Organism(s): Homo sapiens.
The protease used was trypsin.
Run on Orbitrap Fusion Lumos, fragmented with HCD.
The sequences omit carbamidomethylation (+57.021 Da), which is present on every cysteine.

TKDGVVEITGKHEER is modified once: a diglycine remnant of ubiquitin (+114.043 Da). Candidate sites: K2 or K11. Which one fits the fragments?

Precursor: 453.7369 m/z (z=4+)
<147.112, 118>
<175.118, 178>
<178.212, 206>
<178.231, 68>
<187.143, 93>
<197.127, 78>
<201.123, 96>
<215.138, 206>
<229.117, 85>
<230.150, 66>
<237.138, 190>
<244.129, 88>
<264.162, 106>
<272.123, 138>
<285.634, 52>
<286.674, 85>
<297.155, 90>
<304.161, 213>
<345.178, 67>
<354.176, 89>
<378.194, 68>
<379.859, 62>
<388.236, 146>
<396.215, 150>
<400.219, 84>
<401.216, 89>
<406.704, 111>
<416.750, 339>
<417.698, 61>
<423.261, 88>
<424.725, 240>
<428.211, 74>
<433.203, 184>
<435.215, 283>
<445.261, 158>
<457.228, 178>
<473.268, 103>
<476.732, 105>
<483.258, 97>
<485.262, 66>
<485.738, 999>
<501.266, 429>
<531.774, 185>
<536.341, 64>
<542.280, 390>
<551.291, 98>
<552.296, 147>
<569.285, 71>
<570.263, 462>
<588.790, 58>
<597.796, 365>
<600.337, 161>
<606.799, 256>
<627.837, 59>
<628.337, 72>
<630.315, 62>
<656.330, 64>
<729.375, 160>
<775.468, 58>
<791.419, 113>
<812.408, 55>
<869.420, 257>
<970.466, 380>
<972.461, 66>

On the basis of y7++ at 485.738, b5 at 501.266 and y8++ at 542.280, the site that fits is K11, not K2. The position is K11, as in TKDGVVEITGK(+114.04)HEER.

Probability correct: 0.99
Peak annotations:
m/z 175.118: y1
m/z 187.143: IT-CO internal
m/z 197.127: IT-H2O internal
m/z 201.123: VE-CO internal
m/z 215.138: IT internal
m/z 229.117: VE internal
m/z 230.150: b2
m/z 244.129: KD internal
m/z 272.123: DGV internal
m/z 285.634: y4++
m/z 304.161: y2
m/z 345.178: b3
m/z 400.219: KDGV internal
m/z 401.216: TGK(+114.04) internal
m/z 406.704: y5++
m/z 433.203: y3
m/z 435.215: y6++
m/z 473.268: a5
m/z 476.732: y7-H2O++
m/z 483.258: b5-H2O
m/z 485.738: y7++
m/z 501.266: b5
m/z 542.280: y8++
m/z 570.263: y4
m/z 597.796: y9-H2O++
m/z 600.337: b6
m/z 606.799: y9++
m/z 656.330: y10++
m/z 729.375: b7
m/z 812.408: y5
m/z 869.420: y6
m/z 970.466: y7